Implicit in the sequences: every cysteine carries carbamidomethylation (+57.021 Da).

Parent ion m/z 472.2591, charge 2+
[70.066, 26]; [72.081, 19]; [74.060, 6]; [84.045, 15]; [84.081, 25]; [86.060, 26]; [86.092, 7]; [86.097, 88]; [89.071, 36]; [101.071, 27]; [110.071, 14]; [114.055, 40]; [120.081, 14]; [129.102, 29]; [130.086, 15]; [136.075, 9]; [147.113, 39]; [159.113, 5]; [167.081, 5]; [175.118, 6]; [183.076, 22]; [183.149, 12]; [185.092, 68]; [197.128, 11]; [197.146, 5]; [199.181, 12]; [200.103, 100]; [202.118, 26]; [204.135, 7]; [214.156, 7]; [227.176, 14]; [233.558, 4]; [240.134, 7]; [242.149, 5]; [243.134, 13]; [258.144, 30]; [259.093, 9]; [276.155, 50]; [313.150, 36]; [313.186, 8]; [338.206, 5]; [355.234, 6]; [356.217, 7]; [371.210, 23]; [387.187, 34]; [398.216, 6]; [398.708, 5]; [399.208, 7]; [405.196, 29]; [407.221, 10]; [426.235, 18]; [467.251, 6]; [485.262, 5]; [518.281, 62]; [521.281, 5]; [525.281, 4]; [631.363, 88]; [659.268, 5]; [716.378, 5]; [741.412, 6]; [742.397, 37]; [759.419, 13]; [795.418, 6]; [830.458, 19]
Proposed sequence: [Acetyl]-AAQLIEEK
Posterior probability: 75%
Identified fragments:
[70.066, 26] "?"; [72.081, 19] "?"; [74.060, 6] "?"; [84.045, 15] "Imm-E-H2O"; [84.081, 25] "Imm-K-NH3"; [86.060, 26] "a_1"; [86.092, 7] "?"; [86.097, 88] "Imm-L/I"; [89.071, 36] "?"; [101.071, 27] "Imm-Q"; [110.071, 14] "?"; [114.055, 40] "b_1"; [120.081, 14] "?"; [129.102, 29] "y_1-H2O"; [130.086, 15] "y_1-NH3"; [136.075, 9] "?"; [147.113, 39] "y_1"; [159.113, 5] "?"; [167.081, 5] "b_2-H2O"; [175.118, 6] "?"; [183.076, 22] "?"; [183.149, 12] "?"; [185.092, 68] "b_2"; [197.128, 11] "?"; [197.146, 5] "?"; [199.181, 12] "internal-LI-CO"; [200.103, 100] "internal-AQ"; [202.118, 26] "?"; [204.135, 7] "?"; [214.156, 7] "internal-QL-CO"; [227.176, 14] "internal-LI"; [233.558, 4] "?"; [240.134, 7] "?"; [242.149, 5] "internal-QL"; [243.134, 13] "internal-IE"; [258.144, 30] "y_2-H2O"; [259.093, 9] "internal-EE"; [276.155, 50] "y_2"; [313.150, 36] "b_3"; [313.186, 8] "internal-AQL"; [338.206, 5] "internal-LIE-H2O"; [355.234, 6] "internal-QLI"; [356.217, 7] "internal-LIE"; [371.210, 23] "y_6-H2O++"; [387.187, 34] "y_3-H2O"; [398.216, 6] "?"; [398.708, 5] "?"; [399.208, 7] "?"; [405.196, 29] "y_3"; [407.221, 10] "y_7-NH3++"; [426.235, 18] "b_4"; [467.251, 6] "?"; [485.262, 5] "internal-LIEE"; [518.281, 62] "y_4"; [521.281, 5] "?"; [525.281, 4] "?"; [631.363, 88] "y_5"; [659.268, 5] "?"; [716.378, 5] "?"; [741.412, 6] "y_6-H2O"; [742.397, 37] "y_6-NH3"; [759.419, 13] "y_6"; [795.418, 6] "?"; [830.458, 19] "y_7"

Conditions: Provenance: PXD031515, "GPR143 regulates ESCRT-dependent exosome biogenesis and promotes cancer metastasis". The sample material stems from Homo sapiens. Acquisition instrument: Q Exactive.